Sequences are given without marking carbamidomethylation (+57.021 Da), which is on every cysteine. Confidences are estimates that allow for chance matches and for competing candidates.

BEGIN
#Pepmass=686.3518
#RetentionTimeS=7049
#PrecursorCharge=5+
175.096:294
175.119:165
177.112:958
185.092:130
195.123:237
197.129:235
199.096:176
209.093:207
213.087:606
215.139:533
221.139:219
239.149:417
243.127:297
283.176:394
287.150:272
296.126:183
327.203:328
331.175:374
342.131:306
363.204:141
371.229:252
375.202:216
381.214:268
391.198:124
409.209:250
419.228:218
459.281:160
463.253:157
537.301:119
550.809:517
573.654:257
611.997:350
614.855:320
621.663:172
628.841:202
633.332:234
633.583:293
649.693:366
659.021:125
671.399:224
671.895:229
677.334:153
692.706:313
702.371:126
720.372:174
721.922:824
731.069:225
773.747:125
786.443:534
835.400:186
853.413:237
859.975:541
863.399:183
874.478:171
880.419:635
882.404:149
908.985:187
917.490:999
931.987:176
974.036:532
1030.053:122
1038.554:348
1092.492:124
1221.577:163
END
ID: EPSLKNS[Formyl]NPDEIEIDFETLKPSTLRELER
Estimated confidence: 0.30
Observed mass: 3426.723 Da
Interpreted peaks: y1 at 175.119, y9²⁺ at 550.809, y10²⁺ at 614.855, y11²⁺ at 671.399, y12²⁺ at 721.922, y13²⁺ at 786.443, y14²⁺ at 859.975, y14³⁺ at 573.654, y15²⁺ at 917.490, y15³⁺ at 611.997, y16²⁺ at 974.036, y16³⁺ at 649.693, y17²⁺ at 1038.554, y17³⁺ at 692.706, y15-NH3²⁺ at 908.985, b2-H2O at 209.093, b3-H2O at 296.126, b4-H2O at 409.209, b5-H2O at 537.301, b8-H2O at 880.419, b10-H2O at 1092.492, int. PS at 185.092, int. TL-H2O at 197.129, int. PD at 213.087, int. TL at 215.139, int. PDE at 342.131, y11²⁺ M+1 at 671.895

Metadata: The material is from Homo sapiens. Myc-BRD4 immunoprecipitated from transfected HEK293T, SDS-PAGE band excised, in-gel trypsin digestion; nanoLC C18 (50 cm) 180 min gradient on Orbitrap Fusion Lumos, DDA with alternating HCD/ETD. The proteins had been digested by trypsin. Measured on Orbitrap Fusion Lumos (HCD).